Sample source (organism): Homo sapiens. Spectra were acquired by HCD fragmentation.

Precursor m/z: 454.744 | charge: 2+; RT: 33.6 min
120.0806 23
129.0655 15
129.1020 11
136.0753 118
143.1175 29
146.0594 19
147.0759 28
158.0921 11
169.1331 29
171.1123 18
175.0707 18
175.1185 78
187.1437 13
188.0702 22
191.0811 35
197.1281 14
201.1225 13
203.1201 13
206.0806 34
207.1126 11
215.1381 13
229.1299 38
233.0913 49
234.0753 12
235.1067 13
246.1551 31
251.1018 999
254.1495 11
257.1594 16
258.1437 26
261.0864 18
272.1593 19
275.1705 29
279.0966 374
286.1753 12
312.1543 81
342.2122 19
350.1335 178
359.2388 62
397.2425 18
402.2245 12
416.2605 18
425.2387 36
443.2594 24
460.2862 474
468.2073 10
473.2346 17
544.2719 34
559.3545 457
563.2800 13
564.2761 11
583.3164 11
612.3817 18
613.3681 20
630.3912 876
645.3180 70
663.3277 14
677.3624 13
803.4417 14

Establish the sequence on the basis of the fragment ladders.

Precursor m/z 454.744, charge 2+, neutral mass 907.473 Da.

y ladder as read from the C-terminus, with water plus a proton (19.018) as the base:
y1 175.1185: +156.1007 = R
y2 246.1551: +71.0366 = A
y3 359.2388: +113.0837 = L/I
y4 460.2862: +101.0474 = T
y5 559.3545: +99.0683 = V
y6 630.3912: +71.0367 = A
Last y -> MH+ (whole peptide): 278.09 = tentatively D + Y, or F + M, or M + M(+15.99), order unknown

We read the b series from the N-terminus, starting from a proton (1.007):
b2 279.0966: +278.0893 = tentatively D + Y, or F + M, or M + M(+15.99), order unknown
b3 350.1335: +71.0369 = A
b 663.3277: +313.1942 = a gap that this step does not resolve
Subtract the last b ion from the whole peptide (MH+, less water): 227.14 = tentatively A + R, or L/I + N, or Q + V, order unknown

Sequence with mass gaps: <gap 278.0893>AVTLAR. I and L are not distinguished.

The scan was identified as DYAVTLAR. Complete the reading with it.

278.0893 Da is DY, whose residues add up to 278.090.
Peptide mass: 907.476 Da (calculated).

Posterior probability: 99%
Fragment assignments:
m/z 136.0753: immonium Y
m/z 143.1175: internal-AV-CO
m/z 158.0921: y1-NH3
m/z 171.1123: internal-AV
m/z 175.1185: y1
m/z 187.1437: internal-TL-CO
m/z 197.1281: internal-TL-H2O
m/z 201.1225: internal-VT
m/z 207.1126: internal-YA-CO
m/z 215.1381: internal-TL
m/z 229.1299: y2-NH3
m/z 235.1067: internal-YA
m/z 246.1551: y2
m/z 251.1018: a2
m/z 254.1495: internal-AVT-H2O
m/z 261.0864: b2-H2O
m/z 272.1593: internal-AVT
m/z 279.0966: b2
m/z 286.1753: internal-TLA
m/z 342.2122: y3-NH3
m/z 350.1335: b3
m/z 359.2388: y3
m/z 443.2594: y4-NH3
m/z 460.2862: y4
m/z 559.3545: y5
m/z 612.3817: y6-H2O
m/z 613.3681: y6-NH3
m/z 630.3912: y6
m/z 645.3180: b6-H2O
m/z 663.3277: b6